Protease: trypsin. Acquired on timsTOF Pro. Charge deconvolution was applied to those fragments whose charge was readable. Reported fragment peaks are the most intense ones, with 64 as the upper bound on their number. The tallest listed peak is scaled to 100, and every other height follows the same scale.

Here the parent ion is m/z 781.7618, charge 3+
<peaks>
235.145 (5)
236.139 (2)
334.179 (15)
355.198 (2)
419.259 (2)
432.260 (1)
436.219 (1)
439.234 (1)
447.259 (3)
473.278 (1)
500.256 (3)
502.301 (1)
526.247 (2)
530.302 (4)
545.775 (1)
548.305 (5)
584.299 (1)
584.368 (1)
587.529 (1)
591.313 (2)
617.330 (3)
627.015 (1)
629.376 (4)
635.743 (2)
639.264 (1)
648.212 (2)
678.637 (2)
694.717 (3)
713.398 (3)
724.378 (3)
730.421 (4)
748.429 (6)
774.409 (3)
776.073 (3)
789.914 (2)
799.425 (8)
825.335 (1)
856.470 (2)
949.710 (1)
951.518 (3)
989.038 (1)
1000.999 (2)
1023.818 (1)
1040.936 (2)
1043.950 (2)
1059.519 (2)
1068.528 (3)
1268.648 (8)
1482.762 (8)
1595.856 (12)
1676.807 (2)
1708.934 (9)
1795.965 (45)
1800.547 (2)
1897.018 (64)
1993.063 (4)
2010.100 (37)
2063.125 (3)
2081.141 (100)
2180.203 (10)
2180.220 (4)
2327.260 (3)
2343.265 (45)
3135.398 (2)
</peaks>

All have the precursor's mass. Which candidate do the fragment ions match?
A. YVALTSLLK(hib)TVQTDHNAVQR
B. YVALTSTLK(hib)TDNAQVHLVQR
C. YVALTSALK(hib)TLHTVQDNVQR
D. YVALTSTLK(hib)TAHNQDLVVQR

A.

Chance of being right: 90%
Explained peaks: 235.145 a2, 334.179 b3, 447.259 b4, 473.278 y4, 526.247 y9-NH3++, 530.302 b5-H2O, 548.305 b5, 584.299 y10++, 617.330 b6-H2O, 629.376 b11-H2O++, 724.378 y6, 730.421 b7-H2O, 748.429 b7, 776.073 precursor-NH3+++, 789.914 y13-NH3++, 1068.528 y9, 1268.648 y11, 1482.762 y12, 1595.856 y13, 1708.934 y14, 1795.965 y15, 1897.018 y16, 1993.063 y17-NH3, 2010.100 y17, 2063.125 y18-H2O, 2081.141 y18, 2180.203 y19, 2343.265 precursor